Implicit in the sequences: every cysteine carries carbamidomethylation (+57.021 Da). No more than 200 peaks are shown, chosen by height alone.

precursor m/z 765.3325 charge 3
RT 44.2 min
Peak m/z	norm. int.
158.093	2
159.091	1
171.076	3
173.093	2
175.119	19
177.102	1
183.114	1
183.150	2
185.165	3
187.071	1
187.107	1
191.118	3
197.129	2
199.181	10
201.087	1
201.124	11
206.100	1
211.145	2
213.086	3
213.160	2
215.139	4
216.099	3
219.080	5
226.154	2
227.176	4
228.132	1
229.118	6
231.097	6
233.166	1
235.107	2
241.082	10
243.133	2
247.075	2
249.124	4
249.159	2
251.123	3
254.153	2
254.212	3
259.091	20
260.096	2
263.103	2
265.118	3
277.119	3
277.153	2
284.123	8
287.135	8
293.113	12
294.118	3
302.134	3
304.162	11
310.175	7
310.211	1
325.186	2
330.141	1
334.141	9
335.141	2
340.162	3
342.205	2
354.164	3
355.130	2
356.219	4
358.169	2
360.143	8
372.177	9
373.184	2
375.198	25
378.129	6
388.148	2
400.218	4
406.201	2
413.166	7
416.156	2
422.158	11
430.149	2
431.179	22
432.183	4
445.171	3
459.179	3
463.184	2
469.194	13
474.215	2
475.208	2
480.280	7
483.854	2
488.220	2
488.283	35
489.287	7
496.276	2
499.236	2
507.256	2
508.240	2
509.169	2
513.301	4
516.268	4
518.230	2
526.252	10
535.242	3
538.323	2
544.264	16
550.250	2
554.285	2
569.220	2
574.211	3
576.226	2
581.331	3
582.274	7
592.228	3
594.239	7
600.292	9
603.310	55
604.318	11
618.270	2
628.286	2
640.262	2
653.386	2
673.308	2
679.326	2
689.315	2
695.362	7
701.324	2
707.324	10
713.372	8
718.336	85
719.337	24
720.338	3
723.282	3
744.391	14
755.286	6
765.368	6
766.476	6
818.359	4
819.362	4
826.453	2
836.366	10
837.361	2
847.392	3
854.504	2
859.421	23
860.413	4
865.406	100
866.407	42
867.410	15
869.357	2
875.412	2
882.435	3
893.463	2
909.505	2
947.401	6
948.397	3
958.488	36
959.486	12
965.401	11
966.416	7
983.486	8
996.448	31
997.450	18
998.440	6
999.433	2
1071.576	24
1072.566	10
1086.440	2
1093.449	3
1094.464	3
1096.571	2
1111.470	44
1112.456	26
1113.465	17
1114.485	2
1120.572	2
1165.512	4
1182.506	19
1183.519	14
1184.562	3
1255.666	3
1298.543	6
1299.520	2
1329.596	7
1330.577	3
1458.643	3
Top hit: ATEEIYEEFADMFDDLAER
Assignment confidence: firm
Matched intensity: 63%; Cleavages seen: 17 of 18; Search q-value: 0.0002; Protein match: DNA protection during starvation protein (dps, P43313); Species: Helicobacter pylori
Fragment matches: y1-NH3 at 158.093 | b2 at 173.093 | y1 at 175.119 | AD internal at 187.071 | AE internal at 201.087 | DL-CO internal at 201.124 | TE-H2O internal at 213.086 | EI-CO internal at 215.139 | DM-CO internal at 219.080 | DL internal at 229.118 | TE internal at 231.097 | FD-CO internal at 235.107 | EI internal at 243.133 | DM internal at 247.075 | EF-CO internal at 249.124 | IY-CO internal at 249.159 | FD internal at 263.103 | YE-CO internal at 265.118 | EF internal at 277.119 | IY internal at 277.153 | b3-H2O at 284.123 | y2-NH3 at 287.135 | YE internal at 293.113 | YE internal iso1 at 294.118 | b3 at 302.134 | y2 at 304.162 | FAD internal at 334.141 | FAD internal iso1 at 335.141 | y3-NH3 at 358.169 | TEE internal at 360.143 | y3 at 375.198 | FDD internal at 378.129 | b4-H2O at 413.166 | YEE internal at 422.158 | b4 at 431.179 | b4 iso1 at 432.183 | EFAD internal at 463.184 | y4 at 488.283 | y4 iso1 at 489.287 | DMFD internal at 509.169 | a5 at 516.268 | b5-H2O at 526.252 | EEIY internal at 535.242 | b5 at 544.264 | y5 at 603.310 | y5 iso1 at 604.318 | a6 at 679.326 | b6-H2O at 689.315 | b6 at 707.324 | y6 at 718.336 | y6 iso1 at 719.337 | y6 iso2 at 720.338 | b7-H2O at 818.359 | b7-H2O iso1 at 819.362 | b7 at 836.366 | y7-H2O at 847.392 | y7 at 865.406 | y7 iso1 at 866.407 | y7 iso2 at 867.410 | b8-H2O at 947.401 | b8-H2O iso1 at 948.397 | b8 at 965.401 | y8 at 996.448 | y8 iso1 at 997.450 | y9-H2O at 1093.449 | b9-H2O at 1094.464 | y9 at 1111.470 | b10-H2O at 1165.512 | y10 at 1182.506 | y10 iso1 at 1183.519 | b11 at 1298.543 | y11 at 1329.596
Likely co-fragmented peptide: EELDLIITNALIVDYTGIYK/3 at m/z 766.08, with b2 at 259.091 | y2 at 310.175 | b3 at 372.177 | y4 at 480.280 | y5 at 581.331 | b5 at 600.292 | b6 at 713.372 | y6 at 744.391 | b7 at 826.453 | y7 at 859.421 | y8 at 958.488 | y9 at 1071.576

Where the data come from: Peptides were generated by digestion with trypsin.